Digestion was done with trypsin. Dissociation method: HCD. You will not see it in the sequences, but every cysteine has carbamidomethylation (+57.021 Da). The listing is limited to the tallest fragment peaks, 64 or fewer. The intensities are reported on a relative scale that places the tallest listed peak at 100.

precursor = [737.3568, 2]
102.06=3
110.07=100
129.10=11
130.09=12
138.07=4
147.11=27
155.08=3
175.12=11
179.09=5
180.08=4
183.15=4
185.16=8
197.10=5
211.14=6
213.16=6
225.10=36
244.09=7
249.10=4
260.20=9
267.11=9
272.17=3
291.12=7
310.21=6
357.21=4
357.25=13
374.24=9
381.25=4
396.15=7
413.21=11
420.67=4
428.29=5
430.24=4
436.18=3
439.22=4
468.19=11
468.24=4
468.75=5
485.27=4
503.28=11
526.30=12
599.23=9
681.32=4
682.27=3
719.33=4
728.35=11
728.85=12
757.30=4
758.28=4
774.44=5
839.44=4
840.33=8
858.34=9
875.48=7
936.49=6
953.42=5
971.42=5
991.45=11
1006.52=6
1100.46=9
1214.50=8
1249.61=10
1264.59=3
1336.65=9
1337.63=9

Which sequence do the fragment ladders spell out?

Precursor record: m/z 737.3568 | charge 2+ | neutral mass 1472.699 Da.

With water plus a proton (19.018) as the starting point, the y ladder from the C-terminus reads:
y1 147.11: +128.09 = K
y2 260.20: +113.09 = L/I
y3 374.24: +114.04 = N
y4 503.28: +129.04 = E
y? 774.44: +271.16 = unidentified residues
y? 875.48: +101.04 = T
y? 1006.52: +131.04 = M
y? 1249.61: +243.09 = a gap (could be D + Q, or E + N, or G + W, in either order)
y? 1336.65: +87.04 = S
Mass difference, last y ion to MH+: 137.06 = H

b series, N-terminal residue first, counted from a proton (1.007):
b2 225.10: +224.09 = a gap (could be H + S, in either order)
b4 468.19: +243.09 = a gap (could be D + Q, or E + N, or G + W, in either order)
b5 599.23: +131.04 = M
b7 757.30: +158.07 = a gap (could be A + S, or G + T, in either order)
b8 858.34: +101.04 = T
b9 971.42: +113.08 = L/I
b10 1100.46: +129.04 = E
b11 1214.50: +114.04 = N
From the last b ion to the whole peptide (MH+ - H2O): 241.20 = a gap (could be K + L/I, in either order)

Across the two ladders, b 757.30 to the complement of y 774.44: 57.03 = G

Result: HS{243.09}MTGTLENLK, incomplete where a mass is shown. Any L could be I.

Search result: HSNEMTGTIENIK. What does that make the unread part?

- NE: calculated 243.086, observed 243.09
Calculated mass 1472.693 Da; observed 1472.699 Da.

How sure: very strong
Assigned peaks: 102.06 imm. E; 110.07 imm. H; 129.10 y(1)-H2O; 130.09 y(1)-NH3; 147.11 y(1); 197.10 a(2); 225.10 b(2); 244.09 internal NE; 260.20 y(2); 357.21 y(3)-NH3; 374.24 y(3); 420.67 b(8)-H2O^2; 468.19 b(4); 485.27 y(4)-H2O; 503.28 y(4); 599.23 b(5); 682.27 b(6)-H2O; 728.35 parent-H2O^2; 728.85 parent-NH3^2; 757.30 b(7); 774.44 y(7); 840.33 b(8)-H2O; 858.34 b(8); 875.48 y(8); 953.42 b(9)-H2O; 971.42 b(9); 1006.52 y(9); 1100.46 b(10); 1214.50 b(11); 1249.61 y(11); 1336.65 y(12)